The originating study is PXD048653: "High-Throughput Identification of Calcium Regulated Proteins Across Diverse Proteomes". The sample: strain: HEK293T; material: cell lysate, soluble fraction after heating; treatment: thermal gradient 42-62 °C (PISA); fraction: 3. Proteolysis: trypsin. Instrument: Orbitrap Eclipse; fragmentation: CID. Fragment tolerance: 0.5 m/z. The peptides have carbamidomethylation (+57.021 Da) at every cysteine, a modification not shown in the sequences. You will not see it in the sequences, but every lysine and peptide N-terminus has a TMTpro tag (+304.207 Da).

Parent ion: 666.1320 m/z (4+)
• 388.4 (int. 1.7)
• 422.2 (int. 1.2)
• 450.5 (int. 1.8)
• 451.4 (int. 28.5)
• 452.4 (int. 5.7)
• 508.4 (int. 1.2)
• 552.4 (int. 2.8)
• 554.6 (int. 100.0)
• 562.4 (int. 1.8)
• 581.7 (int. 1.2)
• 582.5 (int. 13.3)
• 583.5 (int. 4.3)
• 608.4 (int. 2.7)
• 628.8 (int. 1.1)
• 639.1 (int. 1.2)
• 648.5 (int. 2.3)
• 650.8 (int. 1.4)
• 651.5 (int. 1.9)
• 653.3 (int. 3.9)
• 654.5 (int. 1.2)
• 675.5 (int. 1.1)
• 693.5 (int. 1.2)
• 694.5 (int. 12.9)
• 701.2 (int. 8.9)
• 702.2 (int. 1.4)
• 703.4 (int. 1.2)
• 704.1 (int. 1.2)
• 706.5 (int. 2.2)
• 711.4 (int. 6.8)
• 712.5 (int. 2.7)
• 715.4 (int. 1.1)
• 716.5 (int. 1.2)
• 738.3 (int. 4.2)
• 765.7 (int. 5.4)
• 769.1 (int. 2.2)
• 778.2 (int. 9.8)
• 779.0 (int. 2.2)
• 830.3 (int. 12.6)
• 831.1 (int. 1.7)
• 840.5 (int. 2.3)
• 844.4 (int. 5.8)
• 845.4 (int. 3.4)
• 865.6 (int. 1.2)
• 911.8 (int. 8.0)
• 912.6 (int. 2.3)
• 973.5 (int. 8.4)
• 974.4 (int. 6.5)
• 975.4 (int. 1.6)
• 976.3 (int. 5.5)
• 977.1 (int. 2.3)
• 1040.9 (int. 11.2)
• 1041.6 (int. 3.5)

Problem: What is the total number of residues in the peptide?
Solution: 15 residues long.

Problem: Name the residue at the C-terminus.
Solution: Lysine, written K.

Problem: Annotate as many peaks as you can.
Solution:
- y1, 451.4
- y2, 582.5
- y3, 711.4
- y4, 840.5
- y10^2+, 778.2
- b5^2+, 554.6
- b8^2+, 701.2
- b9^2+, 765.7
- b10^2+, 830.3
- b11^2+, 911.8
- b12^2+, 976.3
- b13^2+, 1040.9
- y3-17, 694.5
- y1 isotope, 452.4
- y2 isotope, 583.5
- y3 isotope, 712.5

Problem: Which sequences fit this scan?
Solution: {"GTVIKPPVEEYEEMK": "high"}